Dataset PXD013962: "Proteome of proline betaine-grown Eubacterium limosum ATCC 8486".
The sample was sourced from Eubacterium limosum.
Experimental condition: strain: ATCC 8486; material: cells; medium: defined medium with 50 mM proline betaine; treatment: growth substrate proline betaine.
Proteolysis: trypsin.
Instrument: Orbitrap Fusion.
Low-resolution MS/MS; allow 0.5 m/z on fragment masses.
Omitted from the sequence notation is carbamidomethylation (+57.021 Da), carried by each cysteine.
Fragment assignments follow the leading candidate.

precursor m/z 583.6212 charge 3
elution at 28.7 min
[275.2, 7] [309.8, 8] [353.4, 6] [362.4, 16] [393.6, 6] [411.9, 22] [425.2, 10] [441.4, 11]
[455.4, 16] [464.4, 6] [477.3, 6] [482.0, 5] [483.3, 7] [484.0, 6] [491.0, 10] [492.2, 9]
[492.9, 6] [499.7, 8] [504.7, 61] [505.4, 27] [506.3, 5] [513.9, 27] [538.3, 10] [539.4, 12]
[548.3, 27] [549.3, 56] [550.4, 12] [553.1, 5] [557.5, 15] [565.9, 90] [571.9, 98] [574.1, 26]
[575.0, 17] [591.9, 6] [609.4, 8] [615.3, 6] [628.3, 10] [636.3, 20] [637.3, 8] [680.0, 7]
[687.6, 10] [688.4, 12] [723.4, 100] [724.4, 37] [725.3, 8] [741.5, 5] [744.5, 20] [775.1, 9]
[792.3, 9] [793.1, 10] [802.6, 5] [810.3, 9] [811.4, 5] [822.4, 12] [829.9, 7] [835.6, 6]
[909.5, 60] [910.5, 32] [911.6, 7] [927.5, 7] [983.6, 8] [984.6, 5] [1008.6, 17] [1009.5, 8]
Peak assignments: y5 = 549.3; y5++ = 275.2; y6 +S = 636.3; y7 +S = 723.4; y7++ = 362.4; y8 +V = 822.4; y8++ = 411.9; y14++ = 775.1; b8 = 927.5; b8++ = 464.4; b9++ +V = 513.9; b10++ +S = 557.5; b8-H2O++ = 455.4; b9-H2O++ = 504.7; b15-H2O++ = 793.1; b5-H2O or b10-H2O++ = 548.3; b7-H2O or y15++ = 810.3; y5 13C = 550.4; y6 13C = 637.3; y7 13C = 724.4
Best hit: EADIHFDVVSSPSFAK, probable, 90%
Calculated monoisotopic mass: 1747.8417 Da | Precursor error: +0.0 ppm | Explained intensity: 42% | Bond coverage: 5 of 15 | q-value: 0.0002 | Observed mass: 1747.842 Da | Order taken from the database: E1-A2, D3-V8, P12-K16